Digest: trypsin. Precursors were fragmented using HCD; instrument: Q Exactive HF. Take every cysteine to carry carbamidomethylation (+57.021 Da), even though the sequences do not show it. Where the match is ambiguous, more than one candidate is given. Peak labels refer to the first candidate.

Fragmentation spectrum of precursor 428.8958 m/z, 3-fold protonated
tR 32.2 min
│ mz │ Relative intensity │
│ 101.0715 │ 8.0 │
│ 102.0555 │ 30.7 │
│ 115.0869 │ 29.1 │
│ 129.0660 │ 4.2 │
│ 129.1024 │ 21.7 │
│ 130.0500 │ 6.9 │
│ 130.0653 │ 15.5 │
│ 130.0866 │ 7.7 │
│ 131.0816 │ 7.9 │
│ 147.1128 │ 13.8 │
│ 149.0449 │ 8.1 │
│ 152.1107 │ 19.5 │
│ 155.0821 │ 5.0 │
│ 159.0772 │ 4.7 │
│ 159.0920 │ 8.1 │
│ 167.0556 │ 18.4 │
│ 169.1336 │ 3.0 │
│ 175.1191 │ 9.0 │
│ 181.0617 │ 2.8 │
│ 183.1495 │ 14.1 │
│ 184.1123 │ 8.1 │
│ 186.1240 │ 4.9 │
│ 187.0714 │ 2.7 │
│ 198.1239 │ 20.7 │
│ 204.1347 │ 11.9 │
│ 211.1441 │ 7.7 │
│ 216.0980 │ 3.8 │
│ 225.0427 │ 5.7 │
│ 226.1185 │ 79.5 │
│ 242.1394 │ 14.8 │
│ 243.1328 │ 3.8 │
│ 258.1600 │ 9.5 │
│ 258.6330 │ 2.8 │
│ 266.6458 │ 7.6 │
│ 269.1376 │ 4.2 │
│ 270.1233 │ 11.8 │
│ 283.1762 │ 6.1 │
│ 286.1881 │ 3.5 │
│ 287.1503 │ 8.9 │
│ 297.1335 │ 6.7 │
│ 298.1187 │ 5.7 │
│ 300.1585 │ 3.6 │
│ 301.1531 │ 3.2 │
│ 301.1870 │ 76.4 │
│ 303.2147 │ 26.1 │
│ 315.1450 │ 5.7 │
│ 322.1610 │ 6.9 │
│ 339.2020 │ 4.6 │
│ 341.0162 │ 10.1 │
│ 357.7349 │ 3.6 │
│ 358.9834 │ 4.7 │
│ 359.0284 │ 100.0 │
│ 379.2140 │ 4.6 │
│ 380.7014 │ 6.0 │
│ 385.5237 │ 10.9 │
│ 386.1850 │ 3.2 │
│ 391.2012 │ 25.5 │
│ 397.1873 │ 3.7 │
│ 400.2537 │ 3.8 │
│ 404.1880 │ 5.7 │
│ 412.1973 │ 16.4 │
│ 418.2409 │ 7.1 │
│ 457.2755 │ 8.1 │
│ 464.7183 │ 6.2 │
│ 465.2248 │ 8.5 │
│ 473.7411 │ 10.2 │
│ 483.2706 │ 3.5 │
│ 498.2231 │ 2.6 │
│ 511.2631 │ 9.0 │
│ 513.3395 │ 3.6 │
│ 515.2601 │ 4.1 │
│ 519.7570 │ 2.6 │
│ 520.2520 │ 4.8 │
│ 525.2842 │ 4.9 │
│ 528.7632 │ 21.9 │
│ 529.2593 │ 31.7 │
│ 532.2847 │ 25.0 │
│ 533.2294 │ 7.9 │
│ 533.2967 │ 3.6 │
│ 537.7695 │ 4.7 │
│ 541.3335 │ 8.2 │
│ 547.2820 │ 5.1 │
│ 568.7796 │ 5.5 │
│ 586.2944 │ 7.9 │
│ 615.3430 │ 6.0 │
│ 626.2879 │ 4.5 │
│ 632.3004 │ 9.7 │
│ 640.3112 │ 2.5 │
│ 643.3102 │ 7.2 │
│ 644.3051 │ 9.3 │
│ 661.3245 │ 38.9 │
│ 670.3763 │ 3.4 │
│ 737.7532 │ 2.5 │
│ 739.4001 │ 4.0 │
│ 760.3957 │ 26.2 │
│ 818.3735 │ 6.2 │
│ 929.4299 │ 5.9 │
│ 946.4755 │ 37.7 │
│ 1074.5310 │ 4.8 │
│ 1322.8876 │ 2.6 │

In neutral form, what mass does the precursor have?
The expression (m/z − 1.00728) × 3 evaluates to 1283.666 Da.

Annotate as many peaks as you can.
101.0715 is Q immonium; 102.0555 is E immonium; 129.1024 is y1-H2O; 130.0866 is y1-NH3; 147.1128 is y1; 152.1107 is y2^2+; 159.0920 is W immonium; 183.1495 is a2; 211.1441 is b2; 266.6458 is y4^2+; 286.1881 is y2-NH3; 303.2147 is y2; 322.1610 is y5-H2O^2+; 339.2020 is b3; 380.7014 is y6^2+; 391.2012 is y9^3+; 412.1973 is PQW internal; 418.2409 is y3; 465.2248 is y7-NH3^2+; 473.7411 is y7^2+; 511.2631 is PQWV internal; 515.2601 is y4-NH3; 525.2842 is b4; 528.7632 is y8-H2O^2+; 529.2593 is y8-NH3^2+; 532.2847 is y4; 537.7695 is y8^2+; 586.2944 is y9^2+; 640.3112 is PQWVE internal; 643.3102 is y5-H2O; 644.3051 is y5-NH3; 661.3245 is y5; 760.3957 is y6; 946.4755 is y7; 1074.5310 is y8

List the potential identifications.
LPQWVENDRK - firm, 99%